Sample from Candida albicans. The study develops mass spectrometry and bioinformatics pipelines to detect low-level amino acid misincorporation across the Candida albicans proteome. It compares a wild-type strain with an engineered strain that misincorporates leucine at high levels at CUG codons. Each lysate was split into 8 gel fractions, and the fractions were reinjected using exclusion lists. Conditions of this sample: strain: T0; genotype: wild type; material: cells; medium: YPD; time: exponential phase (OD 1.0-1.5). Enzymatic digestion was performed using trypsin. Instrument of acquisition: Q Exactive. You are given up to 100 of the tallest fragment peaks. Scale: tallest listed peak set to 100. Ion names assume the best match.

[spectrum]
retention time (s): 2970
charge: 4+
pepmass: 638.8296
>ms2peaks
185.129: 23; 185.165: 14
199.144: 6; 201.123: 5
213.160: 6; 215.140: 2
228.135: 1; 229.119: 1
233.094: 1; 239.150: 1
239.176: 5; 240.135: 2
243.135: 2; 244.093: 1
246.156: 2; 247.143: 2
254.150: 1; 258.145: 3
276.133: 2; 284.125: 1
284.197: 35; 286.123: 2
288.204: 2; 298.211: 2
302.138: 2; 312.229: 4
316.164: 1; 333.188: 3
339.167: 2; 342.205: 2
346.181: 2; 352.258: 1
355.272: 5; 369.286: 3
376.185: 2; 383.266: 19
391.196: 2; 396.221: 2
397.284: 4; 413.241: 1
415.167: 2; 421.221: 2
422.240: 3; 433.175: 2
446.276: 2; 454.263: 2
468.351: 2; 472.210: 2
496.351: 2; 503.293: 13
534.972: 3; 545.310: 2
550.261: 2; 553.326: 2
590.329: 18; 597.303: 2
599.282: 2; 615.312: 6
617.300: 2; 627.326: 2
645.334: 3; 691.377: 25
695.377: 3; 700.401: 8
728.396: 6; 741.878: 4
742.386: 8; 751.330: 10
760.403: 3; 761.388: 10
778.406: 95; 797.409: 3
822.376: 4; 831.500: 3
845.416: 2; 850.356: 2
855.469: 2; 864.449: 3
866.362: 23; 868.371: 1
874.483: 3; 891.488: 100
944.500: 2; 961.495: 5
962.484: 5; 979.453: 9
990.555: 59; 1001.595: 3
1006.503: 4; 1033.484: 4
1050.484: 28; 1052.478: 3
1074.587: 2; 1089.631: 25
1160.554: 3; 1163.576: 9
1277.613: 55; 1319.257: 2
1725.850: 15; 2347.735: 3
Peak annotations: [(422.240, "y3 +FQK"), (695.377, "y6 +SSV"), (741.878, "y13^2"), (1725.850, "y15 +DQ"), (615.312, "b6"), (728.396, "b7 +L"), (778.406, "b14^2"), (258.145, "y2-17"), (590.329, "y5-18"), (797.409, "y14-17^2"), (284.125, "b3-17"), (396.221, "b4-18"), (597.303, "b6-18"), (700.401, "a7")]
First choice: GDKINSLVDQTDRLNTSSSVFQK (probable)
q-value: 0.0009 | Source protein: V-SNARE coiled-coil homology domain-containing protein (CAALFM_C200420WA, A0A1D8PG36) | Location: 212-234 | Species: Candida albicans | Precursor neutral mass: 2551.289 Da
Probably co-isolated: AIVVLSTSGLSAR (2+, m/z 637.38): b2 185.129, y2 246.156, b3 284.197, y3 333.188, b4 383.266, y4 446.276, b5 496.351, y5 503.293, y7 691.377, y9 891.488, y10 990.555, y11 1089.631